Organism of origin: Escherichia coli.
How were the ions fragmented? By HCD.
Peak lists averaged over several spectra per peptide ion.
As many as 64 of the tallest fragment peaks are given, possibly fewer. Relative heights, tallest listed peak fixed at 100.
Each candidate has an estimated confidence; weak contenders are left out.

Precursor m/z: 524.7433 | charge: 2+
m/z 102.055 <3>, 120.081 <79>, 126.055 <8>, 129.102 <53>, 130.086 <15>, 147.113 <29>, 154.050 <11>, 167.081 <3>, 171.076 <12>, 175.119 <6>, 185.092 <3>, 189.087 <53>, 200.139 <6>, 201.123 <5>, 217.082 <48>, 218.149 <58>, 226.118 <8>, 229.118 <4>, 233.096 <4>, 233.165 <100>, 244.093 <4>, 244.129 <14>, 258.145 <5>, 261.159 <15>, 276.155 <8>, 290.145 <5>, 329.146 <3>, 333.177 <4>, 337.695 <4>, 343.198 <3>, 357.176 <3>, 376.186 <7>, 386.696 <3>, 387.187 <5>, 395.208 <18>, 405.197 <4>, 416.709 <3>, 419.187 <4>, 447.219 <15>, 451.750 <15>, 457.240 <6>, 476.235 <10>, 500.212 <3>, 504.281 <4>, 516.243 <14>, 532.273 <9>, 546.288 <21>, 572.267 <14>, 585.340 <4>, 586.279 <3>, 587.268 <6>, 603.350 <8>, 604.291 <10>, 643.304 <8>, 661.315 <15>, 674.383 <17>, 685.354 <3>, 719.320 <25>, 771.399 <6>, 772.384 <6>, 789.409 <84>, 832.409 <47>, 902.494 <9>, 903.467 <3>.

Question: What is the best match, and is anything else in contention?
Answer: SELDQAEEK [99%]

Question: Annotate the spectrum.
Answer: 102.06 imm(E) | 129.10 y1-H2O | 130.09 y1-NH3 | 147.11 y1 | 189.09 a2 | 217.08 b2 | 258.15 y2-H2O | 276.16 y2 | 329.15 int. QAE | 357.18 int. LDQ | 387.19 y3-H2O | 405.20 y3 | 416.71 y7²⁺ | 476.24 y4 | 586.28 y5-H2O | 587.27 y5-NH3 | 604.29 y5 | 719.32 y6 | 832.41 y7

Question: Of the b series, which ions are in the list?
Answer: b2.